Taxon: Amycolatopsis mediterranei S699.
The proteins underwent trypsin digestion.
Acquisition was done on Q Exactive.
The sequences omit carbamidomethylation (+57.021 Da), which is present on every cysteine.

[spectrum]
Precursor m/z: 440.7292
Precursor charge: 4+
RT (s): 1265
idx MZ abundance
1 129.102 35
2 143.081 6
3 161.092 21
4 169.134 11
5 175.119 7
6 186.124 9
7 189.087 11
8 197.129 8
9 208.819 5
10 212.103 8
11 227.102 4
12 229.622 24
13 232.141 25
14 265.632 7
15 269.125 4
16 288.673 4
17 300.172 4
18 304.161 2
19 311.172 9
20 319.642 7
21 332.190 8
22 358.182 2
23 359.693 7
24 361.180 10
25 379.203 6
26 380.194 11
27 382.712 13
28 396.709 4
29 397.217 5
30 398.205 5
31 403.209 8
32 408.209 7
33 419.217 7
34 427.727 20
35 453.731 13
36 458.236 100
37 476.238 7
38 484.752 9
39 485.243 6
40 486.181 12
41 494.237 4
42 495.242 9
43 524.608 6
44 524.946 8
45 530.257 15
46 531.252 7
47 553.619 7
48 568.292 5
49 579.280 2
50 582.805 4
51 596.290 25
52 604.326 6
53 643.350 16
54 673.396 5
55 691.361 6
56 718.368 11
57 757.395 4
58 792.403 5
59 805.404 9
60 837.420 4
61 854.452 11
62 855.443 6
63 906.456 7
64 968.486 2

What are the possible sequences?
TSGGRHPVNPNGKPEGR, 99%

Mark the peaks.
175.119 -> y1 | 232.141 -> y2 | 361.180 -> y3 | 458.236 -> y4 | 229.622 -> y4++ | 643.350 -> y6 | 757.395 -> y7 | 379.203 -> y7++ | 854.452 -> y8 | 427.727 -> y8++ | 968.486 -> y9 | 484.752 -> y9++ | 582.805 -> y11++ | 524.608 -> y15+++ | 553.619 -> y16+++ | 189.087 -> b2 | 596.290 -> b6 | 792.403 -> b8 | 396.709 -> b8++ | 906.456 -> b9 | 453.731 -> b9++ | 837.420 -> y8-NH3 | 419.217 -> y8-NH3++ | 476.238 -> y9-NH3++ | 579.280 -> b12-NH3++ | 691.361 -> b14-H2O++ | 161.092 -> a2 | 568.292 -> a6 | 169.134 -> PV-CO internal | 186.124 -> GK internal | 197.129 -> PV internal | 212.103 -> NP internal | 227.102 -> PE internal | 269.125 -> PNG internal | 311.172 -> PVN internal | 358.182 -> SGGR internal | 397.217 -> PNGK internal | 408.209 -> GGRH internal | 524.946 -> y15+++ isotope